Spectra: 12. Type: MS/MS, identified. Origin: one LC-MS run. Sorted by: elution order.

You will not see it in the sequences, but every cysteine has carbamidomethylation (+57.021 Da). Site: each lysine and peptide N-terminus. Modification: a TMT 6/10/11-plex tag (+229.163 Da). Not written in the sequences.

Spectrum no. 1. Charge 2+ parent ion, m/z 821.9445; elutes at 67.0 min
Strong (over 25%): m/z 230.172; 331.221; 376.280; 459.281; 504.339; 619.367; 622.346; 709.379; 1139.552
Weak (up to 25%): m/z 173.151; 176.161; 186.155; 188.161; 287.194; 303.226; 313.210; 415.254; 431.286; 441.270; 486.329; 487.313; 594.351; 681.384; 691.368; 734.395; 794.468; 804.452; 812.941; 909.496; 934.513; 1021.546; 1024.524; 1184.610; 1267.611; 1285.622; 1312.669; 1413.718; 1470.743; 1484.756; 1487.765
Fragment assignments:
whole tag 230.172
a1 303.226
b1 331.221
y1 376.280
a2 431.286
b2-H2O 441.270
b2 459.281
y2-H2O 486.329
y2-NH3 487.313
y2 504.339
a3 594.351
y3 619.367
b3 622.346
a4 681.384
b4-H2O 691.368
b4 709.379
y4 734.395
b5-H2O 804.452
parent-H2O++ 812.941
b6 909.496
y6 934.513
y7 1021.546
b7 1024.524
b8 1139.552
y8 1184.610
b9 1267.611
y9 1312.669
Best match: TQYSLSDDQK
Confidence: almost certain, 99%
Order not shown by the fragments: L5-S6

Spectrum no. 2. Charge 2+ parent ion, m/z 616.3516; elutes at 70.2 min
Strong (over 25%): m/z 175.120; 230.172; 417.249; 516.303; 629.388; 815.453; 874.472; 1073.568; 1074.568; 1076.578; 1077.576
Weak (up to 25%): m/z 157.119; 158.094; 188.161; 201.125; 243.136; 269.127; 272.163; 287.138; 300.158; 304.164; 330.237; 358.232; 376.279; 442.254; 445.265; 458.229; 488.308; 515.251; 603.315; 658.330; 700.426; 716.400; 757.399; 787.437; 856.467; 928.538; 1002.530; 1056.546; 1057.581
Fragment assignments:
y1-NH3 158.094
y1 175.120
whole tag 230.172
internal-IE 243.136
internal-SAL 272.163
y2-NH3 287.138
internal-LAD 300.158
y2 304.164
a1 330.237
b1 358.232
y3 417.249
b2 445.265
a3 488.308
y4-NH3 515.251
b3 516.303
y5 603.315
b4 629.388
b5 700.426
y6 716.400
y7 787.437
b6 815.453
y8-H2O 856.467
y8 874.472
b7 928.538
b8 1057.581
Best match: QSALADIER
Confidence: almost certain, 99%
Order not shown by the fragments: none

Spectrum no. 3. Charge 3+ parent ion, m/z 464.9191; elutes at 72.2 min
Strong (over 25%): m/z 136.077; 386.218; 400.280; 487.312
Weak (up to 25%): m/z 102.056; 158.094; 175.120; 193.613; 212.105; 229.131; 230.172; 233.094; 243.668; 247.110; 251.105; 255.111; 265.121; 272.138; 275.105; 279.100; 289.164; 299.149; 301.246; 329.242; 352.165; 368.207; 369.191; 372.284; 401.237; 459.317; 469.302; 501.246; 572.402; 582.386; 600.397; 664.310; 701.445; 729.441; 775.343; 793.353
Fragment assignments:
imm(E) 102.056
imm(Y) 136.077
y1-NH3 158.094
y1 175.120
y3++ 193.613
internal-PN 212.105
whole tag 230.172
internal-YD-CO 251.105
y2-NH3 272.138
internal-YD 279.100
y2 289.164
a1 301.246
b1 329.242
y3-H2O 368.207
y3-NH3 369.191
a2 372.284
y3 386.218
b2 400.280
a3 459.317
b3-H2O 469.302
b3 487.312
y4 501.246
a4 572.402
b4-H2O 582.386
b4 600.397
y5 664.310
a5 701.445
b5 729.441
y6-H2O 775.343
y6 793.353
Best match: VASIEYDPNR
Confidence: almost certain, 99%
Order not shown by the fragments: none

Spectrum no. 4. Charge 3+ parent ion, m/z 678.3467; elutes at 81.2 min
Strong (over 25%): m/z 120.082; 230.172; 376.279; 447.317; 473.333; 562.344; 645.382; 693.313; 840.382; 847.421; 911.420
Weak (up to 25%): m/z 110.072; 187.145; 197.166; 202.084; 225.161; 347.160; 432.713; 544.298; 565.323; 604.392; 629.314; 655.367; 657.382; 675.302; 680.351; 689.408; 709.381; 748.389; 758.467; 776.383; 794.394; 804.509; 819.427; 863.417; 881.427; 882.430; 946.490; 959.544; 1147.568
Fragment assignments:
imm(F) 120.082
whole tag 230.172
y1 376.279
y2 447.317
y3 562.344
b4-CH4SO 629.314
y4-CH4SO 645.382
b4-H2O 675.302
b4 693.313
y4 709.381
y5-CH4SO 758.467
b5-CH4SO 776.383
b5 840.382
b6-CH4SO 847.421
b6 911.420
b7-CH4SO 946.490
y7-CH4SO 959.544
b9-CH4SO 1147.568
Best match: M[+15.9949]DNSFAVSNIM[+15.9949]DAK
Confidence: almost certain, 99%
Order not shown by the fragments: M1-S4, V7-I10

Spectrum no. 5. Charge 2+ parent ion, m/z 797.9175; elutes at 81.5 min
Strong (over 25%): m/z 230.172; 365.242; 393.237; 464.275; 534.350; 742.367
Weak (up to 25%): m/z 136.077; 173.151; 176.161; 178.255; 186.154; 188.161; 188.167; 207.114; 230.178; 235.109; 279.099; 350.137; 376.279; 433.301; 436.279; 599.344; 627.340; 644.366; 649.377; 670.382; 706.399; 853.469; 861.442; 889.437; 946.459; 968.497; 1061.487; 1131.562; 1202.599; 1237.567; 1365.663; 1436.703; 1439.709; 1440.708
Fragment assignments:
imm(Y) 136.077
internal-AY-CO 207.114
whole tag 230.172
internal-AY 235.109
internal-YD 279.099
internal-AYD 350.137
a1 365.242
y1 376.279
b1 393.237
y2 433.301
a2 436.279
b2 464.275
y3 534.350
a3 599.344
b3 627.340
y4 649.377
y5 706.399
b4 742.367
y6 853.469
a5 861.442
b5 889.437
b6 946.459
y7 968.497
b7 1061.487
y8 1131.562
y9 1202.599
Best match: YAYDFGDTGK
Confidence: almost certain, 99%
Order not shown by the fragments: none

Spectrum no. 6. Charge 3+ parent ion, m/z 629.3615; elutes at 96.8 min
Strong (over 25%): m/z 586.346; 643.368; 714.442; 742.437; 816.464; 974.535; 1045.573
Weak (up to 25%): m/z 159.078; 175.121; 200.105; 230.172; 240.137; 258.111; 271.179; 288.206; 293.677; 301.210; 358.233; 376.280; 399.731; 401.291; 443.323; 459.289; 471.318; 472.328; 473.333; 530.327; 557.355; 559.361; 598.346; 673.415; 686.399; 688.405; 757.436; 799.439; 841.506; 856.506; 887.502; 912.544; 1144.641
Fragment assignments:
internal-AS 159.078
y1 175.121
internal-AQ 200.105
whole tag 230.172
internal-QE 258.111
y2-NH3 271.179
y2 288.206
b1 301.210
b2 358.233
y7-H2O++ 399.731
y3 401.291
a3 443.323
b3 471.318
y4 472.328
y5 559.361
b4 586.346
b5 643.368
y6 688.405
a6 714.442
b6 742.437
y7-NH3 799.439
y7 816.464
b7 841.506
y8 887.502
b8 912.544
y9 974.535
y10 1045.573
y11 1144.641
Best match: AGIDGVVASAQESAILR
Confidence: almost certain, 99%
Order not shown by the fragments: none

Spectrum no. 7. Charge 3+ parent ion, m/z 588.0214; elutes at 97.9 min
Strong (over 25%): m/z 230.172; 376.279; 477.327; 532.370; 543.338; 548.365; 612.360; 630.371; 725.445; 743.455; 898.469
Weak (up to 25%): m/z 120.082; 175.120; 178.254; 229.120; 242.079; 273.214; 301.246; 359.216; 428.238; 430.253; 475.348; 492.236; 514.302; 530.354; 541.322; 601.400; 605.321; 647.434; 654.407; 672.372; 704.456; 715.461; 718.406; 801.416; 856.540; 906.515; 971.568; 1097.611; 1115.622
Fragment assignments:
internal-ID 229.120
whole tag 230.172
b1 359.216
y1 376.279
b2 430.253
y2 477.327
y3-H2O 530.354
b3 543.338
y3 548.365
b4-H2O 612.360
b4 630.371
y4 647.434
y5 704.456
a5 715.461
b5-H2O 725.445
b5 743.455
b6 856.540
y7 906.515
b7 971.568
b9-H2O 1097.611
b9 1115.622
Best match: EALSLIDSGVATK
Confidence: almost certain, 99%
Order not shown by the fragments: none

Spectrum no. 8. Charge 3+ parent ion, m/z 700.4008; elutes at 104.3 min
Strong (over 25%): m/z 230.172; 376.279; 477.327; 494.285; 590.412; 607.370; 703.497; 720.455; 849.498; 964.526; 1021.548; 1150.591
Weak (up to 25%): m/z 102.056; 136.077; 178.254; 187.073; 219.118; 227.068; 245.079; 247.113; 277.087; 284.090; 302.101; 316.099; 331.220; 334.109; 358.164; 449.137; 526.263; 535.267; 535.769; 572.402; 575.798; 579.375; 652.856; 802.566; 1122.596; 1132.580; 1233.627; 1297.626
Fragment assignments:
imm(E) 102.056
imm(Y) 136.077
internal-GE 187.073
internal-M[+15.9949]V-CO 219.118
internal-ED-H2O 227.068
whole tag 230.172
internal-ED 245.079
internal-M[+15.9949]V 247.113
internal-EM[+15.9949] 277.087
internal-EDG-H2O 284.090
internal-EDG 302.101
internal-GEM[+15.9949]-H2O 316.099
b1 331.220
internal-GEM[+15.9949] 334.109
internal-IED 358.164
y1 376.279
internal-DGEM[+15.9949] 449.137
y2 477.327
b2 494.285
y3-H2O 572.402
a3 579.375
y3 590.412
b3 607.370
y4 703.497
b4 720.455
y5 802.566
b5 849.498
b6 964.526
b7 1021.548
a8 1122.596
b8-H2O 1132.580
b8 1150.591
b9-CH4SO 1233.627
b9 1297.626
Best match: TYIIEDGEM[+15.9949]VILTK
Confidence: almost certain, 99%
Order not shown by the fragments: none

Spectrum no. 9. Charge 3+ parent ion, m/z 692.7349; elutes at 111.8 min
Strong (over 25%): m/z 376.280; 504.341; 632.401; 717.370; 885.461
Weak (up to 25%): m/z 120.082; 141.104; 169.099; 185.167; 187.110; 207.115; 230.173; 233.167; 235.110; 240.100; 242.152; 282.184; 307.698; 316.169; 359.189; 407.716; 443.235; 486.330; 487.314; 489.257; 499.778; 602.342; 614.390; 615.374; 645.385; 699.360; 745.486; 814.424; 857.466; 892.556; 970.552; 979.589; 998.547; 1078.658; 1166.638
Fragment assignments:
imm(F) 120.082
internal-PA-CO 141.104
internal-PA 169.099
internal-VS 187.110
internal-SF-CO 207.115
whole tag 230.173
internal-SF 235.110
internal-IQ 242.152
internal-PAI 282.184
y1 376.280
y2-H2O 486.330
y2-NH3 487.314
b3 489.257
y2 504.341
b4 602.342
y3-H2O 614.390
y3-NH3 615.374
y3 632.401
b5-H2O 699.360
b5 717.370
y4 745.486
b6 814.424
a7 857.466
b7 885.461
y5 892.556
a8 970.552
y6 979.589
b8 998.547
y7 1078.658
b10-H2O 1166.638
Best match: SGDLDPAIVSFIQQK
Confidence: almost certain, 99%
Order not shown by the fragments: S1-D3

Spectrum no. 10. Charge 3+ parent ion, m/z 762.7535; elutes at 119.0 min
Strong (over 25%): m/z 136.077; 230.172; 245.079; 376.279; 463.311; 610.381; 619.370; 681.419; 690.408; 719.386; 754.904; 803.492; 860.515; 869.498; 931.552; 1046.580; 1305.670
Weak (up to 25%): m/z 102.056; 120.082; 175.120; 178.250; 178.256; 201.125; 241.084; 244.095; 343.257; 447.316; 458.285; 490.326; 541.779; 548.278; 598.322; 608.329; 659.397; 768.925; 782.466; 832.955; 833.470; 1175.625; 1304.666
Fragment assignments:
imm(E) 102.056
imm(F) 120.082
internal-LS 201.125
whole tag 230.172
internal-GAD 244.095
internal-DE 245.079
b1 343.257
y1 376.279
y2 463.311
b2 490.326
y3 610.381
b3 619.370
y4 681.419
b4 690.408
y5 782.466
b5 803.492
b6 860.515
y6 869.498
b7 931.552
b8 1046.580
b9 1175.625
b10 1304.666
b10 isotope 1305.670
Best match: LFEAIGADEELSTAFSK
Confidence: almost certain, 99%
Order not shown by the fragments: none

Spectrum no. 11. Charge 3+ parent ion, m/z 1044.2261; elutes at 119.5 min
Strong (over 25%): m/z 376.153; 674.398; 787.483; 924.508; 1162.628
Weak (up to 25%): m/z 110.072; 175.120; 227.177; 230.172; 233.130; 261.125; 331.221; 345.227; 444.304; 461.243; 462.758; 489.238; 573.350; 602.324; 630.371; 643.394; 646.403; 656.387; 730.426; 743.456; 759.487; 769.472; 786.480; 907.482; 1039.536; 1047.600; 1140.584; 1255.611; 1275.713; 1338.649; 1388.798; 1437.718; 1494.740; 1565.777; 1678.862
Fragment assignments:
imm(H) 110.072
y1 175.120
internal-II 227.177
whole tag 230.172
internal-PY-CO 233.130
internal-PY 261.125
b1 331.221
y3 345.227
internal-PYD 376.153
b2 444.304
y9++ 462.758
internal-IPYD 489.238
b3 573.350
internal-PYDII 602.324
y6 643.394
a4 646.403
b4-H2O 656.387
b4 674.398
y7 730.426
a5 759.487
b5-H2O 769.472
b5 787.483
y9-NH3 907.482
y9 924.508
y10 1039.536
b7 1047.600
y11 1140.584
b8 1162.628
y12 1255.611
b9 1275.713
y13-CH4SO 1338.649
b10 1388.798
y14-CH4SO 1437.718
y15-CH4SO 1494.740
y16-CH4SO 1565.777
y17-CH4SO 1678.862
Best match: TIETIPYDIILAGVM[+15.9949]DTDHGSAQVAVR
Confidence: almost certain, 99%
Order not shown by the fragments: P6-Y7, L11-M15, H19-G20, A22-V24, A25-V26

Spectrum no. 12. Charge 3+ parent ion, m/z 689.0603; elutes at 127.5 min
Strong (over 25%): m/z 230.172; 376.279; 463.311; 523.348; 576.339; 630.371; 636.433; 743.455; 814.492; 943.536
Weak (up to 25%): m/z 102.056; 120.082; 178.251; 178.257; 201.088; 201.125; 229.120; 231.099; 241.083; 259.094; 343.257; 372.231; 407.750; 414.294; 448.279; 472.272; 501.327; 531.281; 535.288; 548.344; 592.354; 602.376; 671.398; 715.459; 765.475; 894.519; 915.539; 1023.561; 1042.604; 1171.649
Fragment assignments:
imm(E) 102.056
imm(F) 120.082
internal-AE 201.088
internal-EV-CO 201.125
internal-EV 229.120
whole tag 230.172
internal-EE-CO 231.099
internal-EE-H2O 241.083
internal-EE 259.094
b1 343.257
y1 376.279
b2 414.294
b3 501.327
y2 523.348
a4 602.376
b4 630.371
y3 636.433
a5 715.459
b5 743.455
y4 765.475
b6 814.492
y5 894.519
a7 915.539
b7 943.536
y6 1023.561
b8 1042.604
b9 1171.649
Best match: LASELAEVEEEIFK
Confidence: almost certain, 99%
Order not shown by the fragments: none

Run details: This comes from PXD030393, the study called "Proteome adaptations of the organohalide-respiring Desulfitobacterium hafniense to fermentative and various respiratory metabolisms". Taxonomy: Desulfitobacterium hafniense DCB-2. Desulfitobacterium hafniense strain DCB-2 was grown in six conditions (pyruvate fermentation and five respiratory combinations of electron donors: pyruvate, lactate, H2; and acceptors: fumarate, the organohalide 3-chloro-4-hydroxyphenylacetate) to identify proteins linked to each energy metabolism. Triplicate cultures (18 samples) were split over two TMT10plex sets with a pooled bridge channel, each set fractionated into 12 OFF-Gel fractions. Conditions of this sample: strain: DCB-2; material: cells; extract: OFF-Gel peptide fraction; fraction: 01. Cleaved with trypsin. For these measurements the instrument was Orbitrap Fusion Lumos and fragmentation was done by HCD.